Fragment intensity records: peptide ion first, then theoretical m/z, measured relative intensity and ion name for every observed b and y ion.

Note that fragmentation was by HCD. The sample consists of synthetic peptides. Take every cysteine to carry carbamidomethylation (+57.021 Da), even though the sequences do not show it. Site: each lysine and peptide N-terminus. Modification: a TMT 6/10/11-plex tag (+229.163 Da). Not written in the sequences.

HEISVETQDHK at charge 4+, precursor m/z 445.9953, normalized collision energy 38
#1 184.118 Th, 14 (b1 2+)
#2 248.639 Th, 22 (b2 2+)
#3 257.171 Th, 23 (y2 2+)
#4 305.182 Th, 7 (b3 2+)
#5 314.684 Th, 9 (y3 2+)
#6 348.698 Th, 11 (b4 2+)
#7 367.229 Th, 100 (b1)
#8 376.276 Th, 62 (y1)
#9 378.714 Th, 4 (y4 2+)
#10 429.238 Th, 26 (y5 2+)
#11 462.753 Th, 2 (b6 2+)
#12 493.759 Th, 15 (y6 2+)
#13 496.272 Th, 92 (b2)
#14 513.335 Th, 57 (y2)
#15 543.293 Th, 8 (y7 2+)
#16 586.809 Th, 15 (y8 2+)
#17 609.356 Th, 7 (b3)
#18 628.362 Th, 25 (y3)
#19 696.388 Th, 8 (b4)
#20 756.420 Th, 6 (y4)
#21 795.456 Th, 2 (b5)
#22 857.468 Th, 7 (y5)
#23 986.510 Th, 4 (y6)

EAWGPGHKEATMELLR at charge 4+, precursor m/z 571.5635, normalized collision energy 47
#1 175.119 Th, 67 (y1)
#2 288.203 Th, 8 (y2)
#3 359.213 Th, 100 (b1)
#4 401.287 Th, 22 (y3)
#5 430.250 Th, 99 (b2)
#6 441.252 Th, 7 (b8 3+)
#7 482.746 Th, 4 (b7 2+)
#8 484.266 Th, 9 (b9 3+)
#9 507.945 Th, 3 (b10 3+)
#10 530.330 Th, 11 (y4)
#11 616.329 Th, 29 (b3)
#12 660.381 Th, 12 (y9 2+)
#13 661.370 Th, 13 (y5)
#14 673.351 Th, 51 (b4)
#15 728.911 Th, 3 (y10 2+)
#16 757.422 Th, 4 (y11 2+)
#17 762.418 Th, 11 (y6)
#18 770.403 Th, 3 (b5)
#19 805.948 Th, 1 (y12 2+)
#20 827.425 Th, 16 (b6)
#21 833.455 Th, 9 (y7)
#22 834.459 Th, 5 (y13 2+)
#23 962.498 Th, 8 (y8)
#24 964.484 Th, 1 (b7)

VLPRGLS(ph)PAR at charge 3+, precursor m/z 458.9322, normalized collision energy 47
#1 172.108 Th, 6 (y3 2+)
#2 175.119 Th, 100 (y1)
#3 246.156 Th, 6 (y2)
#4 329.239 Th, 87 (b1)
#5 343.209 Th, 38 (y3)
#6 348.242 Th, 25 (b4 2+)
#7 376.753 Th, 13 (b5 2+)
#8 433.295 Th, 6 (b6 2+)
#9 442.323 Th, 71 (b2)

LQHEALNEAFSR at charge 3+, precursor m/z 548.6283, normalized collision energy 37
#1 175.119 Th, 10 (y1)
#2 262.151 Th, 4 (y2)
#3 304.690 Th, 60 (b3 2+)
#4 343.254 Th, 15 (b1)
#5 369.211 Th, 100 (b4 2+)
#6 404.729 Th, 58 (b5 2+)
#7 409.219 Th, 9 (y3)
#8 461.271 Th, 3 (b6 2+)
#9 471.313 Th, 85 (b2)
#10 480.257 Th, 25 (y4)
#11 518.293 Th, 5 (b7 2+)
#12 582.814 Th, 4 (b8 2+)
#13 608.372 Th, 28 (b3)
#14 609.299 Th, 15 (y5)
#15 618.333 Th, 1 (b9 2+)
#16 723.342 Th, 44 (y6)
#17 737.414 Th, 7 (b4)
#18 808.451 Th, 6 (b5)
#19 836.426 Th, 28 (y7)
#20 907.463 Th, 33 (y8)
#21 921.536 Th, 1 (b6)
#22 1036.506 Th, 10 (y9)
#23 1173.565 Th, 1 (y10)

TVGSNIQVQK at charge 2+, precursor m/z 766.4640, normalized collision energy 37
#1 331.218 Th, 95 (b1)
#2 376.276 Th, 91 (y1)
#3 430.286 Th, 47 (b2)
#4 487.308 Th, 37 (b3)
#5 504.334 Th, 79 (y2)
#6 574.340 Th, 29 (b4)
#7 603.403 Th, 57 (y3)
#8 688.383 Th, 100 (b5)
#9 731.461 Th, 48 (y4)
#10 801.467 Th, 53 (b6)
#11 844.545 Th, 18 (y5)
#12 929.525 Th, 92 (b7)
#13 958.588 Th, 11 (y6)
#14 1028.594 Th, 36 (b8)
#15 1045.620 Th, 13 (y7)
#16 1102.642 Th, 37 (y8)
#17 1156.652 Th, 16 (b9)
#18 1201.710 Th, 25 (y9)

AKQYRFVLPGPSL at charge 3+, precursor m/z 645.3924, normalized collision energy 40
#1 132.102 Th, 7 (y1)
#2 219.134 Th, 14 (y2)
#3 301.207 Th, 7 (b1)
#4 316.187 Th, 38 (y3)
#5 373.208 Th, 11 (y4)
#6 470.261 Th, 20 (y5)
#7 475.297 Th, 3 (b4 2+)
#8 553.348 Th, 25 (b5 2+)
#9 583.345 Th, 4 (y6)
#10 626.882 Th, 24 (b6 2+)
#11 676.416 Th, 72 (b7 2+)
#12 732.958 Th, 70 (b8 2+)
#13 781.485 Th, 25 (b9 2+)
#14 809.995 Th, 100 (b10 2+)

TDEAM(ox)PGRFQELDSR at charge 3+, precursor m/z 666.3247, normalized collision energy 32
#1 175.119 Th, 3 (y1)
#2 262.151 Th, 100 (y2)
#3 446.245 Th, 8 (b2)
#4 490.262 Th, 3 (y4)
#5 552.271 Th, 1 (b8 2+)
#6 575.287 Th, 6 (b3)
#7 602.807 Th, 3 (y10 2+)
#8 619.305 Th, 1 (y5)
#9 646.325 Th, 7 (b4)
#10 711.843 Th, 3 (y12 2+)
#11 754.356 Th, 4 (b11 2+)
#12 776.365 Th, 3 (y13 2+)
#13 793.360 Th, 4 (b5)
#14 810.898 Th, 1 (b12 2+)
#15 868.412 Th, 68 (b13 2+)
#16 894.432 Th, 4 (y7)
#17 911.928 Th, 3 (b14 2+)